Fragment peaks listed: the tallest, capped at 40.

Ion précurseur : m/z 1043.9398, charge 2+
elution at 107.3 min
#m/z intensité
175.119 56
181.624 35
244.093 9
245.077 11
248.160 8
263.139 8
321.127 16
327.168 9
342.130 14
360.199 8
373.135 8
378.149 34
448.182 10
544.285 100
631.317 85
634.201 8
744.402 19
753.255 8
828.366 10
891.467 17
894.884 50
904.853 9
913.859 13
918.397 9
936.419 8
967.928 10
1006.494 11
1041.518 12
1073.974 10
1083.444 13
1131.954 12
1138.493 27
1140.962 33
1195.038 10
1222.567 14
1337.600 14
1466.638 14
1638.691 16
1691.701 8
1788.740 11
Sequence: [+42.0106]-MFGAGDEDDTDFLSPSGGAR - 99%
Modifications: acetylation on the N-terminus
Calculated mass: 2085.8586 Da
Explained intensity: 55%
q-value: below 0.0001
Observed mass: 2085.865 Da
Residues whose order the peaks leave open: M1-F2, G5-D6, D9-T10, P15-S16, G17-A19
Peak identities: 175.119 [y1] | 360.199 [y4] | 544.285 [y6] | 631.317 [y7] | 744.402 [y8] | 891.467 [y9] | 1006.494 [y10] | 1222.567 [y12] | 1337.600 [y13] | 1466.638 [y14] | 1638.691 [y16] | 321.127 [b2] | 378.149 [b3] | 244.093 [internal AGD] | 245.077 [internal DE] | 373.135 [internal AGDE]

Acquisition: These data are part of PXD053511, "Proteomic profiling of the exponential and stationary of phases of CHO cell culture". The material is from Cricetulus griseus. Recorded for this sample: strain: CHO-K1GS (non-antibody producing); material: cell pellet; medium: CD FortiCHO with 4 mM L-glutamine; treatment: cycloheximide before harvest; dose: 100 µg/ml for 5 min; time: 96 h (exponential phase). Protein digestion was performed with trypsin. Note that the data were acquired on Orbitrap Eclipse with HCD fragmentation.